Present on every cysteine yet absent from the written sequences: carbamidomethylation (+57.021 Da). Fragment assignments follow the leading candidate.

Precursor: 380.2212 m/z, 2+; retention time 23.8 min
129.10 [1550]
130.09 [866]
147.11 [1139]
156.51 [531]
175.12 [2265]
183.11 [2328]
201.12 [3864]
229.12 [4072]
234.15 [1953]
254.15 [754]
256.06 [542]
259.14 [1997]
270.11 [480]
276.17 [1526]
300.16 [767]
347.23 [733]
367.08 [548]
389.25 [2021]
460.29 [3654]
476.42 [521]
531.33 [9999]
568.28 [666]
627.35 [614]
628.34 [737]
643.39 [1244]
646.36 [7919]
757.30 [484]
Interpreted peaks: 175.12 [y1 +R], 276.17 [y2 +T], 389.25 [y3 +I], 460.29 [y4 +A], 531.33 [y5 +A], 646.36 [y6 +D], 229.12 [b2 +LD], 300.16 [b3 +A], 259.14 [y2-NH3], 628.34 [y6-H2O], 201.12 [a2]
Interpretation: LDAAITR
ID confidence: near certain
Modified residues: none
Elemental formula: C32H58N10O11
Monoisotopic mass: 758.4287 Da
Mass error: -1.1 ppm
Explained intensity: 72%
Cleavages seen: 6 of 6
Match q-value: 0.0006
Protein: Uncharacterized protein LOC113496173 isoform X1 (LOC113496173, A0A7E5VRZ5)
Location: 366-372
Order not fixed by the main ion series: none

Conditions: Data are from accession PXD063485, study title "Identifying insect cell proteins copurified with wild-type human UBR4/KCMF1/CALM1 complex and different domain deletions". The specimen is from Trichoplusia ni. Experimental condition: strain: High Five cells; material: purified recombinant human UBR4/KCMF1/CALM1 complex with copurified insect proteins; extract: HisTrap affinity and size-exclusion purification. enzyme=trypsin. Peptides were fragmented with HCD and the spectra were recorded on Orbitrap Exploris 480.